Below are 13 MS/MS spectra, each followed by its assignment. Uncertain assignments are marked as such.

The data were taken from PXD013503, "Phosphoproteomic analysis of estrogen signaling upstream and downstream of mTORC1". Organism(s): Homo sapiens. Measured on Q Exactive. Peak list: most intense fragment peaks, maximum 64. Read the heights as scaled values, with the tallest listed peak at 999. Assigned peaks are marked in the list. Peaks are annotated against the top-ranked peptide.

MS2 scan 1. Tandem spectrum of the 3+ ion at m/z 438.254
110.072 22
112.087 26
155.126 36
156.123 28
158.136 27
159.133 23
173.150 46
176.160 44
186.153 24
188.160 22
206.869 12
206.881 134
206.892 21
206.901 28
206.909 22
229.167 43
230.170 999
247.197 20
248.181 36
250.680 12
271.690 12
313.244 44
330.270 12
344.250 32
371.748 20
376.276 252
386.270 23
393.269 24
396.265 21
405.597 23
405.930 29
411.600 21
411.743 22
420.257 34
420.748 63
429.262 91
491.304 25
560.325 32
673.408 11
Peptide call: none found

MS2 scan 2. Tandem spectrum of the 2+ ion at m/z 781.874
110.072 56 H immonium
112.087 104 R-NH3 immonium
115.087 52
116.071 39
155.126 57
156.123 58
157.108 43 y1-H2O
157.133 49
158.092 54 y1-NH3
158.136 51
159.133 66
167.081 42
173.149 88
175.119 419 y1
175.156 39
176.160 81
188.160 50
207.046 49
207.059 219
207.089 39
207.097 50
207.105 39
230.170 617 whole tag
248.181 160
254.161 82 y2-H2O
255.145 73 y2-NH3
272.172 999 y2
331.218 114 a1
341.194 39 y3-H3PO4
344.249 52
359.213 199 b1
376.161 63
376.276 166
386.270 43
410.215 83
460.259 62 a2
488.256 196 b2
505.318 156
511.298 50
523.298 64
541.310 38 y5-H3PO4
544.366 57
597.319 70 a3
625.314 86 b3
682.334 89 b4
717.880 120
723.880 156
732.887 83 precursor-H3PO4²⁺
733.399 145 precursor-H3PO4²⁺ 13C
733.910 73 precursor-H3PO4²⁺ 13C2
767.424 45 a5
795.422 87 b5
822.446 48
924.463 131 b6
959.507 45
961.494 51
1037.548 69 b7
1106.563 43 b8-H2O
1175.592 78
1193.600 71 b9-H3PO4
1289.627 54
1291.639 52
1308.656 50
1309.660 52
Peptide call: [TMT6plex]-EEHGIELSS[Phospho]PR 99%
PTMs: a TMT 6/10/11-plex tag on the N-terminus and phosphorylation on S9
Molecular formula: C60[13C]4H105N17[15N]O25P
Theoretical neutral mass: 1561.7340 Da

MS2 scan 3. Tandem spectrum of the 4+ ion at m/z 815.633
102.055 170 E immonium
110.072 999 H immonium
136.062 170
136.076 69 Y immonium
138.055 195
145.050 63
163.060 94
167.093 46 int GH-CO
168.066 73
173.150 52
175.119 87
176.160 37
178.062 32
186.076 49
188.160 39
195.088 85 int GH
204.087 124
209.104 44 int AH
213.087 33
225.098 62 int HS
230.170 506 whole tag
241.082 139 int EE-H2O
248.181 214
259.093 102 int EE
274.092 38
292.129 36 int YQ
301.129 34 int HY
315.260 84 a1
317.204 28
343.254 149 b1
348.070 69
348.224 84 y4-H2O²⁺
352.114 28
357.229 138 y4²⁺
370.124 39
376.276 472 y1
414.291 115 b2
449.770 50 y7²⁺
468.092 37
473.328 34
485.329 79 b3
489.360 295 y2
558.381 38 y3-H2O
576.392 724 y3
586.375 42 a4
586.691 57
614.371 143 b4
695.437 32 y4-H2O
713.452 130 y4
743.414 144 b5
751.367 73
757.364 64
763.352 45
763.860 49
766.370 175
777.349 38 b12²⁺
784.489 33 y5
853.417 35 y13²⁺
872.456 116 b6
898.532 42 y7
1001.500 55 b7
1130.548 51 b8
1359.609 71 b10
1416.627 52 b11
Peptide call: [TMT6plex]-IAAEEEEENDGHYQEEEEGGAHSLK[TMT6plex] selected as M+1 99%
PTMs: a TMT 6/10/11-plex tag on the N-terminus and a TMT 6/10/11-plex tag on K25
Molecular formula: C131[13C]8H210N34[15N]2O54
Theoretical neutral mass: 3257.5002 Da

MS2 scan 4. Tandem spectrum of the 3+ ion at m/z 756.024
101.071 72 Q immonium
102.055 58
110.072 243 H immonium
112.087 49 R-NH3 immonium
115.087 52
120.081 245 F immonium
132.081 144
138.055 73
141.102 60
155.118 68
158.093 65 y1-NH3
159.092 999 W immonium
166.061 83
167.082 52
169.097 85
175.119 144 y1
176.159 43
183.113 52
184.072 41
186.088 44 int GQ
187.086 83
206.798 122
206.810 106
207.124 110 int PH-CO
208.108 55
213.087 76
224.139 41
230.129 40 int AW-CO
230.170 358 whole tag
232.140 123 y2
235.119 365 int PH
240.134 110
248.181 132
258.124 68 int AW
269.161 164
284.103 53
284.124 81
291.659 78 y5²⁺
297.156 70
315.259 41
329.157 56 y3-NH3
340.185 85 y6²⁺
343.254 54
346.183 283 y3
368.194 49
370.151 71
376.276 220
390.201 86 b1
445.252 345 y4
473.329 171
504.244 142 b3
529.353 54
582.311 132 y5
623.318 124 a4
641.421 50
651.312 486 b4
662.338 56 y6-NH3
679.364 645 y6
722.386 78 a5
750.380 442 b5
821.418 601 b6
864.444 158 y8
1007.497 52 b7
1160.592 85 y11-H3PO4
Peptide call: [TMT6plex]-C[Carbamidomethyl]GGFVAWNS[Phospho]LGQPHVNGR selected as M+1 99%
PTMs: a TMT 6/10/11-plex tag on the N-terminus, carbamidomethylation on C1 and phosphorylation on S9
Molecular formula: C93[13C]4H147N29[15N]O29PS
Theoretical neutral mass: 2264.0513 Da

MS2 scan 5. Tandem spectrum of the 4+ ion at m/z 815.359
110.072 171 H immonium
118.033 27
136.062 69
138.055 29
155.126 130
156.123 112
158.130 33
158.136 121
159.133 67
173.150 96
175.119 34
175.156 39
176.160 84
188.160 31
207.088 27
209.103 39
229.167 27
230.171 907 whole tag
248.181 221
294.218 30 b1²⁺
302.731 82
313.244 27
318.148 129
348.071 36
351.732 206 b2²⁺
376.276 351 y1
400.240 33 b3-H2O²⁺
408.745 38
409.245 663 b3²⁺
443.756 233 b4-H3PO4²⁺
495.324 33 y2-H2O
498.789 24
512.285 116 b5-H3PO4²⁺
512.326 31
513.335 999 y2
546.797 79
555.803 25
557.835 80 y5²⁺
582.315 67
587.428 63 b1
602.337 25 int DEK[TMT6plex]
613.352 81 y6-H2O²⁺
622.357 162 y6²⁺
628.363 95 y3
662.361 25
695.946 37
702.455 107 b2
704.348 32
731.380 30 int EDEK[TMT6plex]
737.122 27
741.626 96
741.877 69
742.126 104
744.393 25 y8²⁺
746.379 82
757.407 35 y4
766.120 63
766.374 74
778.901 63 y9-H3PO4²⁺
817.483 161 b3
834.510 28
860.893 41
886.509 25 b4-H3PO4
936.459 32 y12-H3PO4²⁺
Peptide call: [TMT6plex]-K[TMT6plex]DDS[Phospho]HS[Phospho]AEDS[Phospho]EDEK[TMT6plex]EDHK[TMT6plex] selected as M+1 99%
PTMs: a TMT 6/10/11-plex tag on the N-terminus, a TMT 6/10/11-plex tag on K1, phosphorylation on S4, phosphorylation on S6, phosphorylation on S10, a TMT 6/10/11-plex tag on K14 and a TMT 6/10/11-plex tag on K18
Molecular formula: C114[13C]16H208N29[15N]4O57P3
Theoretical neutral mass: 3256.4023 Da

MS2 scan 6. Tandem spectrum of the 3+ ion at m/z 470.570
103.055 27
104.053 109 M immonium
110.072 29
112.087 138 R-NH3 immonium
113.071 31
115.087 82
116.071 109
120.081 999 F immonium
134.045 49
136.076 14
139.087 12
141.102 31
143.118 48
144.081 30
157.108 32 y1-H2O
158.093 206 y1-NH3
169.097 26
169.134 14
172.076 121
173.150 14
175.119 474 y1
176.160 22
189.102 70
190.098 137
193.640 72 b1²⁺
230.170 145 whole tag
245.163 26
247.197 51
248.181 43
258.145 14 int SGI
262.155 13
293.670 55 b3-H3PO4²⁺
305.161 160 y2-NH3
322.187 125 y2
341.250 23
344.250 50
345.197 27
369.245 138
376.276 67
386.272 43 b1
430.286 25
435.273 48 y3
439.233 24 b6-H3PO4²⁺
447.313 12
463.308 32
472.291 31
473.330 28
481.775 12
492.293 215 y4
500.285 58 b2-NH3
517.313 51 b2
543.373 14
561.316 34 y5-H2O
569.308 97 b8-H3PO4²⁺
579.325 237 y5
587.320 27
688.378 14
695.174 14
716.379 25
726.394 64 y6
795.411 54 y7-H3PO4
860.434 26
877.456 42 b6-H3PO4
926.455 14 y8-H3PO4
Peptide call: [TMT6plex]-RMS[Phospho]FSGIFR 99%
PTMs: a TMT 6/10/11-plex tag on the N-terminus and phosphorylation on S3
Molecular formula: C57[13C]4H98N16[15N]O17PS
Theoretical neutral mass: 1408.6889 Da

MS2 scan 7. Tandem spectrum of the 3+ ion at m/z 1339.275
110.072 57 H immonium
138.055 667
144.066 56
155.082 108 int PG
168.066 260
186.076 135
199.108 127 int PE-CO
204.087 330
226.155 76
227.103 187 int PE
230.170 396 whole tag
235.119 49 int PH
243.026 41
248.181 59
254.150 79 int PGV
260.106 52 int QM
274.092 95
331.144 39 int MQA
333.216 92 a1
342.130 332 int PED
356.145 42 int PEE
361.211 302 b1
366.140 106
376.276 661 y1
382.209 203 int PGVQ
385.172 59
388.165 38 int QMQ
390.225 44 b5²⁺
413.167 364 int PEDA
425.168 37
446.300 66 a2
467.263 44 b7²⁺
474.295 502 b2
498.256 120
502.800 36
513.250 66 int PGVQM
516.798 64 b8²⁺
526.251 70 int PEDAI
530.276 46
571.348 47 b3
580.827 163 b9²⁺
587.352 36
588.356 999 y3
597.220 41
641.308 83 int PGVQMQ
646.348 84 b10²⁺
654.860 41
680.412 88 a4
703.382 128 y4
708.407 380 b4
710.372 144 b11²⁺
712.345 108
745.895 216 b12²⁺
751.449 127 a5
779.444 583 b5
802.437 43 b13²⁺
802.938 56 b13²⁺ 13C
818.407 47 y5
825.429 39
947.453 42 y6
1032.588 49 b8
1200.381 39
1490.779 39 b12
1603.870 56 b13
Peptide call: [TMT6plex]-MLPHAPGVQMQAIPEDAIPEES[Phospho]GDEDEDDPDK[TMT6plex] selected as M+2 99%
PTMs: a TMT 6/10/11-plex tag on the N-terminus, phosphorylation on S22 and a TMT 6/10/11-plex tag on K32
Molecular formula: C161[13C]8H264N39[15N]2O65PS2
Theoretical neutral mass: 4012.8001 Da

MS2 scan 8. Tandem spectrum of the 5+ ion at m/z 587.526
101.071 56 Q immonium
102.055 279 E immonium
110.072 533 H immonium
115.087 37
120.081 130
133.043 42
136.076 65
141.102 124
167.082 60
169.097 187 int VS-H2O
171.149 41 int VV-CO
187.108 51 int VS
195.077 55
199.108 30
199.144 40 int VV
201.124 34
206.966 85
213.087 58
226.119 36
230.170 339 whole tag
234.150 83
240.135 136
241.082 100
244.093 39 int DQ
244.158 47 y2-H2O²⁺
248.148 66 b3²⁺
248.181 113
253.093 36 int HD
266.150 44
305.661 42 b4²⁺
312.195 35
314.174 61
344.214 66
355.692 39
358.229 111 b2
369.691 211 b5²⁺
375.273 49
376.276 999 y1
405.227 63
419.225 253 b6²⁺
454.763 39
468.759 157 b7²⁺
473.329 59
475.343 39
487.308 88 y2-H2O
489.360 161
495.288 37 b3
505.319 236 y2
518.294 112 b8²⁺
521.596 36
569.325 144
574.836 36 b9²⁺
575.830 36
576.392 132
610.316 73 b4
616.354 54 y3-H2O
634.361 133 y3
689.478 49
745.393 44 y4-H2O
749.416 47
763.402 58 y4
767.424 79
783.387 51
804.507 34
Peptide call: [TMT6plex]-AGHDQVVVLLHDVRDVSVEEEK[TMT6plex] selected as M+2 99%
PTMs: a TMT 6/10/11-plex tag on the N-terminus and a TMT 6/10/11-plex tag on K22
Molecular formula: C122[13C]8H213N33[15N]2O41
Theoretical neutral mass: 2930.5867 Da

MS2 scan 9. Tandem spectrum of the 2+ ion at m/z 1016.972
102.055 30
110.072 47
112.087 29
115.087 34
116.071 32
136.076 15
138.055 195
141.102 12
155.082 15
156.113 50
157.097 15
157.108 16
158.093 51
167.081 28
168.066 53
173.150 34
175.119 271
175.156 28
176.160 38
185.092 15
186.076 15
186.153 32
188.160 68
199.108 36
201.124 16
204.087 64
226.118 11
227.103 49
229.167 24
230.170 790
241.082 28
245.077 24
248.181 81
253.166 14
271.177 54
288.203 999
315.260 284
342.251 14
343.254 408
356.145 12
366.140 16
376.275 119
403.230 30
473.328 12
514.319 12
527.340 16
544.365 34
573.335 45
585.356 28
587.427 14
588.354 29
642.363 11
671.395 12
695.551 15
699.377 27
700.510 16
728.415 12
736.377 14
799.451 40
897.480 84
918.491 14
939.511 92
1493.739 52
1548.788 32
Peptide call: unassigned

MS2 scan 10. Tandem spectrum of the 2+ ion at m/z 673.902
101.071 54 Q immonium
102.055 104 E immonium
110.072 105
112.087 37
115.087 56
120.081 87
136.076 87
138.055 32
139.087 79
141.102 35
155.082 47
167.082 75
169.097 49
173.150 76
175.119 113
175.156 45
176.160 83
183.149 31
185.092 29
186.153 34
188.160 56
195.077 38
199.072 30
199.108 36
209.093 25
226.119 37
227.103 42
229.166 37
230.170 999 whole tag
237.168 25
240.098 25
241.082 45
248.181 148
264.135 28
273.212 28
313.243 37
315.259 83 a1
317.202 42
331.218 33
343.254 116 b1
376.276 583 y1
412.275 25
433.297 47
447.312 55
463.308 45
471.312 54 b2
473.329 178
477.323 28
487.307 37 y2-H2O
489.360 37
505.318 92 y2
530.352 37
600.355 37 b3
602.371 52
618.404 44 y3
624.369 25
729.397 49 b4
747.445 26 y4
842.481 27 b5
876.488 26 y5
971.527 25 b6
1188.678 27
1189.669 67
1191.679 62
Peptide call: [TMT6plex]-LQEELEK[TMT6plex] 50%; or [TMT6plex]-LQEEIEK[TMT6plex] 25%; or [TMT6plex]-IQEELEK[TMT6plex] 15%

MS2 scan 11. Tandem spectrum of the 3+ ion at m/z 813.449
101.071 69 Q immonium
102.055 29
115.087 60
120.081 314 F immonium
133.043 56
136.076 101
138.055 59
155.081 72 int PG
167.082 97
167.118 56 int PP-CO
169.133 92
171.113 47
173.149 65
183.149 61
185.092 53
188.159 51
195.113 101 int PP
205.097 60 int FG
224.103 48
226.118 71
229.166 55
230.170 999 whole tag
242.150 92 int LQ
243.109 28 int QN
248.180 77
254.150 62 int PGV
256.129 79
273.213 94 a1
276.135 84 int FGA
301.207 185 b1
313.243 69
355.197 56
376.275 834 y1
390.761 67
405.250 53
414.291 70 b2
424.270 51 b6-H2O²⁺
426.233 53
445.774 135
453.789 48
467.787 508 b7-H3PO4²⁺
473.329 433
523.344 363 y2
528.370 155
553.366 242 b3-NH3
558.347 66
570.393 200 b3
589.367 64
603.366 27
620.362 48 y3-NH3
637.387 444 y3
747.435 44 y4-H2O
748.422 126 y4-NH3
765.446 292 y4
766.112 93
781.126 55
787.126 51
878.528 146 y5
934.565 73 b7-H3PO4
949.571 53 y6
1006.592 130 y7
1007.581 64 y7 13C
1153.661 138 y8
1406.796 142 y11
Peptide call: [TMT6plex]-ALRPPTS[Phospho]PGVFGALQNFK[TMT6plex] 95%; or [TMT6plex]-ALRPPT[Phospho]SPGVFGALQNFK[TMT6plex] 5%
PTMs: a TMT 6/10/11-plex tag on the N-terminus, phosphorylation on S7 and a TMT 6/10/11-plex tag on K18
Molecular formula: C104[13C]8H179N26[15N]2O30P
Theoretical neutral mass: 2437.3289 Da

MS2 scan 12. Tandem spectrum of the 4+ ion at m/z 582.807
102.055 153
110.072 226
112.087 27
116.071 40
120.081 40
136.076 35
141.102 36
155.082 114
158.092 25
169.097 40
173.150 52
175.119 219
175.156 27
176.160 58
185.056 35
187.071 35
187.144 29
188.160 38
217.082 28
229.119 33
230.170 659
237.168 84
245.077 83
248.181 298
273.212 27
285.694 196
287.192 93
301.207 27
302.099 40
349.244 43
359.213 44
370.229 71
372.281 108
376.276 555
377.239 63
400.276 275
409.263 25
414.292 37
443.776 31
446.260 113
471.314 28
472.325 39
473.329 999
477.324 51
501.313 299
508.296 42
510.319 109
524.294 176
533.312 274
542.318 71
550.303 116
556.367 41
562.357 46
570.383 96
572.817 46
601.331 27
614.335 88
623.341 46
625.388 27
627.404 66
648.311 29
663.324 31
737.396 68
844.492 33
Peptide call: unidentified

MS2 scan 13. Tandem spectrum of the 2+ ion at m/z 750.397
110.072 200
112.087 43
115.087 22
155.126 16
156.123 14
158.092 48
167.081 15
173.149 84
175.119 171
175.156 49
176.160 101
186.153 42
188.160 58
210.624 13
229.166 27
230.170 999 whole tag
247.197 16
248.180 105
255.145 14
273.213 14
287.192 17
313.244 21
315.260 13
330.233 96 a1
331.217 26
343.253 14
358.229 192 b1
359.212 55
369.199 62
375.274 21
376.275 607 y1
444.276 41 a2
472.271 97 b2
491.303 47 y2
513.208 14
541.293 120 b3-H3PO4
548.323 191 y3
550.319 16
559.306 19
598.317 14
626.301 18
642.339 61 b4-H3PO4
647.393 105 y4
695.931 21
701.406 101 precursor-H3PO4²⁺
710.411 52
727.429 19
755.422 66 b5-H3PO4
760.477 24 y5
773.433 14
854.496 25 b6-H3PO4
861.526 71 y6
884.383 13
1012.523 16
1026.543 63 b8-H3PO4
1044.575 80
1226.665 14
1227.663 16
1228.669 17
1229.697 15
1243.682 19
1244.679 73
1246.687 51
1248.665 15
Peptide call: [TMT6plex]-QNS[Phospho]TLVGDK[TMT6plex] 85%; or [TMT6plex]-QNST[Phospho]LVGDK[TMT6plex] 15%
PTMs: a TMT 6/10/11-plex tag on the N-terminus, phosphorylation on S3 and a TMT 6/10/11-plex tag on K9
Molecular formula: C55[13C]8H109N14[15N]2O23P
Theoretical neutral mass: 1498.7798 Da